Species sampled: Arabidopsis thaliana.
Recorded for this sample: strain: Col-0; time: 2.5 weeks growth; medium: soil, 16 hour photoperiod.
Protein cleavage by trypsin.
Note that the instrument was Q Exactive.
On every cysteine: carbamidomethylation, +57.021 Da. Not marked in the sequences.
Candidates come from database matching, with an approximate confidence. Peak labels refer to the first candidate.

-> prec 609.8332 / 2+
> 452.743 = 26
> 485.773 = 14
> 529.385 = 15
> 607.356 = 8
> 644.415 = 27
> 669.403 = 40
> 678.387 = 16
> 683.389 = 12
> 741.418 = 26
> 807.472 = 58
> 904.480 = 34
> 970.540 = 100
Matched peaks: 529.385 y4, 644.415 y5, 807.472 y6, 970.540 y7, 485.773 y7++
Peptide: TFYYDILKR 99%
Elemental formula: C59H87N13O15
Theoretical neutral mass: 1217.6445 Da
Precursor error: +6.1 ppm
Matched intensity: 57%
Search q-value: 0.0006
From protein: Magnesium protoporphyrin IX methyltransferase, chloroplastic (CHLM, Q9SW18)
Location: 250-258
Organism: Arabidopsis thaliana